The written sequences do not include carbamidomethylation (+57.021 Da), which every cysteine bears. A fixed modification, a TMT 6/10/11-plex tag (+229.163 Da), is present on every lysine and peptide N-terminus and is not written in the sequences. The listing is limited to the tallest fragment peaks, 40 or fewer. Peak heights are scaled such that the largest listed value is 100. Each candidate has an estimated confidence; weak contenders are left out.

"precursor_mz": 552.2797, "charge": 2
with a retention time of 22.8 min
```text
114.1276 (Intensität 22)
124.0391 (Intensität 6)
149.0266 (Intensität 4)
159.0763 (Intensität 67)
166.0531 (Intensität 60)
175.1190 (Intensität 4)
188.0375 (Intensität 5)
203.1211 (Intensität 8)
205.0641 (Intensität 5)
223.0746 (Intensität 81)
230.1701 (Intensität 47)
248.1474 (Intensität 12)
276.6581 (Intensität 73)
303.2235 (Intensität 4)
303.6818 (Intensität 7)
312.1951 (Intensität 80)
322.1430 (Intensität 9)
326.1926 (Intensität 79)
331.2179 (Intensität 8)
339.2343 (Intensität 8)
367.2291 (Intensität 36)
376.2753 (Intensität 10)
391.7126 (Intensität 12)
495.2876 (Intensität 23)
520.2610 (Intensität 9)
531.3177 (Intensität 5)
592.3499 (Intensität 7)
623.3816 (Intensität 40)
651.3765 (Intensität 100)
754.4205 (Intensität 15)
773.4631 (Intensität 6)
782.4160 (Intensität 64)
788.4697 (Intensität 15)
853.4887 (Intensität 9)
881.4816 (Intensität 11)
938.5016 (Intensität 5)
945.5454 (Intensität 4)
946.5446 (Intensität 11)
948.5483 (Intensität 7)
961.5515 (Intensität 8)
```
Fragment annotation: 166.05 = y1 +M[+15.9949], 223.07 = y2 +G, 322.14 = y3 +V, 367.23 = b1 +H, 495.29 = b2 +Q, 651.38 = b4 +GV, 326.19 = b4²⁺, 782.42 = b5 +M, 391.71 = b5²⁺, 881.48 = b6 +V, 938.50 = b7 +G, 159.08 = y2-CH4SO, 205.06 = y2-H2O, 339.23 = a1, 623.38 = a4, 754.42 = a5, 853.49 = a6, 230.17 = whole tag
Putative peptide: HQGVMVGM[+15.9949], probability 99%
PTMs: oxidation on M8
Formula: C43[13C]4H79N12[15N]O13S2
Explained intensity: 68%
Cleavages seen: 6 of 7
Precursor neutral mass: 1102.545 Da
Order not shown by the fragments: G3-V4

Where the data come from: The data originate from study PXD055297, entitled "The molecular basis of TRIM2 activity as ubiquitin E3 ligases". Species in the dataset: Homo sapiens and Mus musculus. Conditions of this sample: method: TMT isobaric labelling, high pH reversed-phase fractionation, nanoLC-MS/MS DDA; fraction: fraction 10. Digest: trypsin. The fragments were produced by HCD.